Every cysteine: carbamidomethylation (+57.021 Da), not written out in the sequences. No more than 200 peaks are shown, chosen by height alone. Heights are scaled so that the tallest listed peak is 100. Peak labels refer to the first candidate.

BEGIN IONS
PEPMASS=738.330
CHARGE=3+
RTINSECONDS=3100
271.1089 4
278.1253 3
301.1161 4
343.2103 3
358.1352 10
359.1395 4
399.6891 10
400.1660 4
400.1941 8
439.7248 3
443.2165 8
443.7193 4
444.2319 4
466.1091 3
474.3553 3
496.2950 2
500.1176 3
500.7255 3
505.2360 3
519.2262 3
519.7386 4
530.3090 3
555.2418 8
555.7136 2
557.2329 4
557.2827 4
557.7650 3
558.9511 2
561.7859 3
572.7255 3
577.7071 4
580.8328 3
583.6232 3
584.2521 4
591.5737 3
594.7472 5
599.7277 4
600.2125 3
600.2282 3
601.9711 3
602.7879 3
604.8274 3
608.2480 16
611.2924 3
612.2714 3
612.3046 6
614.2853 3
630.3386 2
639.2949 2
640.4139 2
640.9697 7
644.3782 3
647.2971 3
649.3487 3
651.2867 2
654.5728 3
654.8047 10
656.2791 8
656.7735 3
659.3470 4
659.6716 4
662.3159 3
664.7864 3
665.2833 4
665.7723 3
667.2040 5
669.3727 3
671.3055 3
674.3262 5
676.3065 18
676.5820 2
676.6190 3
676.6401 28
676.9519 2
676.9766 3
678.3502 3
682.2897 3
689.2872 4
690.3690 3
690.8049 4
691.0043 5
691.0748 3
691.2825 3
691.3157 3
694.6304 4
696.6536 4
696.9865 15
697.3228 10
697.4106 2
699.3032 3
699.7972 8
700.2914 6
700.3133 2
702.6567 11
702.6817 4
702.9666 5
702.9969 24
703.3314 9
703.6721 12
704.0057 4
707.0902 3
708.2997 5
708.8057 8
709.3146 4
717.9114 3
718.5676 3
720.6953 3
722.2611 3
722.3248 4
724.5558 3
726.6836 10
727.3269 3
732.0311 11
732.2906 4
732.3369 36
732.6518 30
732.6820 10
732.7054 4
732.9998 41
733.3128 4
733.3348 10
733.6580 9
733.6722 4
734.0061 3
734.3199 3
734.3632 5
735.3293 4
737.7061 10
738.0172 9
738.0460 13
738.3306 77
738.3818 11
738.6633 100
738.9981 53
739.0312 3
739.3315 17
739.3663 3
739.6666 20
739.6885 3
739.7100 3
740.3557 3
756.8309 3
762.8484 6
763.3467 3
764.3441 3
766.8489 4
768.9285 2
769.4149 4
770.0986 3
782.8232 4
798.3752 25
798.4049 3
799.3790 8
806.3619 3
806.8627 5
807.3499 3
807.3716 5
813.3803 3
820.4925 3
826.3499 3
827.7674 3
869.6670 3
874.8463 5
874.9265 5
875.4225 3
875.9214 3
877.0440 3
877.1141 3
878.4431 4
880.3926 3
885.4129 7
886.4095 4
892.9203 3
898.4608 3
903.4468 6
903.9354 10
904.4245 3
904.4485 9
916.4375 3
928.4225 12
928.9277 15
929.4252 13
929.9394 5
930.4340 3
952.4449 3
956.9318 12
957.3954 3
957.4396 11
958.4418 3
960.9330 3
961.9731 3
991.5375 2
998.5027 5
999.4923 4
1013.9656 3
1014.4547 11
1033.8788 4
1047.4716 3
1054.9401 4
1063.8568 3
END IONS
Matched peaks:
m/z 614.29: y4
m/z 798.38: y6
m/z 399.69: y6++
m/z 885.41: y7
m/z 443.22: y7++
m/z 998.50: y8
m/z 727.33: y12++
m/z 762.85: y13++
m/z 806.36: y14++
m/z 928.42: y16++
m/z 956.93: y17++
m/z 1013.97: y18++
m/z 676.31: y18+++
m/z 301.12: b3
m/z 358.14: b4
m/z 689.29: b7
m/z 572.73: b11++
m/z 608.25: b12++
m/z 664.79: b13++
m/z 708.30: b14++
m/z 756.83: b15++
m/z 561.79: y10-H2O++
m/z 584.25: b6-H2O
m/z 599.73: b12-NH3++
m/z 656.28: b13-NH3++
m/z 699.30: b14-H2O++
m/z 699.80: b14-NH3++
m/z 732.34: prec-H2O+++
m/z 732.65: prec-NH3+++
m/z 738.33: prec+++
m/z 359.14: b4 13C
m/z 400.19: y6++ 13C
m/z 443.72: y7++ 13C
m/z 600.23: b12-NH3++ 13C
m/z 665.28: b13++ 13C
m/z 676.64: y18+++ 13C
m/z 676.98: y18+++ 13C2
m/z 708.81: b14++ 13C
m/z 738.66: prec+++ 13C
m/z 739.00: prec+++ 13C2
m/z 739.33: prec+++ 13C3
m/z 763.35: y13++ 13C
m/z 799.38: y6 13C
m/z 806.86: y14++ 13C
m/z 807.37: y14++ 13C2
m/z 886.41: y7 13C
m/z 928.93: y16++ 13C
m/z 929.43: y16++ 13C2
m/z 957.44: y17++ 13C
Rank 1: DANGPFSACH[Oxidation]AALSPSEYFR (prob. 0.35)
Measured neutral mass: 2211.968 Da

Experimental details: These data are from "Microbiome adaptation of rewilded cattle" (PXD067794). Sampled organism(s): Bos taurus. Recorded for this sample: material: feces; setting: rewilded free-ranging herd, forest and coastal foraging; extract: microbial cell protein, in-gel tryptic digest. Digestion was done with trypsin. Instrument: timsTOF Pro.